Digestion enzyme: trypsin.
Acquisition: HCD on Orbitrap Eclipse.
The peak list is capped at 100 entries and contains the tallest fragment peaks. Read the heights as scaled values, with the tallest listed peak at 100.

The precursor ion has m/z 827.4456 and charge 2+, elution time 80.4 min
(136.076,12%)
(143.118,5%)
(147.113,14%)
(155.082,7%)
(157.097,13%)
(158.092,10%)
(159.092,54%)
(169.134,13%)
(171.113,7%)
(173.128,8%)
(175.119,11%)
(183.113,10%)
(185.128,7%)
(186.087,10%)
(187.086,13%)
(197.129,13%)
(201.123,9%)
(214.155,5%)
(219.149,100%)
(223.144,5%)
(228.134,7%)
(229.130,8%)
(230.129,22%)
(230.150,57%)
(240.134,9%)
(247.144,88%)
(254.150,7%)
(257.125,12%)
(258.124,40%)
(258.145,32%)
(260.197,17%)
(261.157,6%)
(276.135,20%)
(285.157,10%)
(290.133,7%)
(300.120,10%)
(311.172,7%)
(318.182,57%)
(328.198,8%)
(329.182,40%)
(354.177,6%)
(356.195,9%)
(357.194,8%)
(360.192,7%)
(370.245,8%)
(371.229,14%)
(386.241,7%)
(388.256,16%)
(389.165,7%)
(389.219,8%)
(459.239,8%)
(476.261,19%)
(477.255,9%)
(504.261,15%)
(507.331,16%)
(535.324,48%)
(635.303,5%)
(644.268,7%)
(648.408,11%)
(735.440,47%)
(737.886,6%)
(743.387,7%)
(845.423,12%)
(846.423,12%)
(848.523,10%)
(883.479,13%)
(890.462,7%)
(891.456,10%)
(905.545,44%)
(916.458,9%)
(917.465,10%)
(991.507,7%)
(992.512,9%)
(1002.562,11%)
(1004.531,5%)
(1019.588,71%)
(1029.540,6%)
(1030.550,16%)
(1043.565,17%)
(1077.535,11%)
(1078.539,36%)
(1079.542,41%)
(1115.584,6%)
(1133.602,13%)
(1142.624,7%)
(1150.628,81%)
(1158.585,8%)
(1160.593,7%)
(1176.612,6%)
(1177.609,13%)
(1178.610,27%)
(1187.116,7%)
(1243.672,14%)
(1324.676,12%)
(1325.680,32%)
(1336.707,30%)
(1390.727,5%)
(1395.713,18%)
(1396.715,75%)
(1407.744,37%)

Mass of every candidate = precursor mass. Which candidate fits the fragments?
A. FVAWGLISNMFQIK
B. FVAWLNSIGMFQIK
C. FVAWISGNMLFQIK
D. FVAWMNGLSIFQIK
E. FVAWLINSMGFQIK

Answer: D
Matched b and y ions by option: 10 for A, 10 for B, 11 for C, 16 for D and 10 for E.

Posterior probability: 99%
Fragment matches:
mz,ion
143.118,int(VA-28)
147.113,y1
159.092,imm W
171.113,int(VA)
173.128,int(LS-28)
183.113,int(LS-18)
201.123,int(LS)
219.149,a2
230.129,int(AW-28)
240.134,int(GLS-18)
247.144,b2
258.124,int(AW)
258.145,int(GLS)
260.197,y2
276.135,int(FQ)
285.157,int(NGL)
318.182,b3
357.194,int(VAW)
370.245,y3-18
371.229,y3-17
388.256,y3
389.165,int(AWM)
389.219,int(IFQ)
504.261,b4
535.324,y4
635.303,b5
648.408,y5
735.440,y6
848.523,y7
905.545,y8
1002.562,y9-17
1019.588,y9
1133.602,y10-17
1150.628,y10
1336.707,y11
1390.727,y12-17
1407.744,y12